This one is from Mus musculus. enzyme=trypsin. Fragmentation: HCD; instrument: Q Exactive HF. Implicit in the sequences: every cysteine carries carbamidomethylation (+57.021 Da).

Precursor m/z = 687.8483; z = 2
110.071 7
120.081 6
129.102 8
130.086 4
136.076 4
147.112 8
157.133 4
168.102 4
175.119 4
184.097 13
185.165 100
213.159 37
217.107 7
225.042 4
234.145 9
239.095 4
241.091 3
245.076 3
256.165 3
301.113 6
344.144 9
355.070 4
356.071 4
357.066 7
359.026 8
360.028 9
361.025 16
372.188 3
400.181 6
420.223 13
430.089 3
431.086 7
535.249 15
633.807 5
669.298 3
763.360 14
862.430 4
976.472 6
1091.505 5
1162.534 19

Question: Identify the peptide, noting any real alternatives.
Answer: VIADNVK[Succinyl]DWSK (near certain, 99%)

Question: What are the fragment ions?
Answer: y1 (147.112), y2 (234.145), y3 (420.223), y4 (535.249), y5 (763.360), y6 (862.430), y7 (976.472), y8 (1091.505), y9 (1162.534), b2 (213.159), y1-H2O (129.102), y1-NH3 (130.086), a2 (185.165), ADN internal (301.113), K[Succinyl]D internal (344.144), ADNV internal (400.181)

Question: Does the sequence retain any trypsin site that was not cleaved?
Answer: Zero missed sites.

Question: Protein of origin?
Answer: Triosephosphate isomerase (Tpi1, P17751), residues 150 to 160.

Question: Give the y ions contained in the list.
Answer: y1, y2, y3, y4, y5, y6, y7, y8 and y9.

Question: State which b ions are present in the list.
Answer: b2.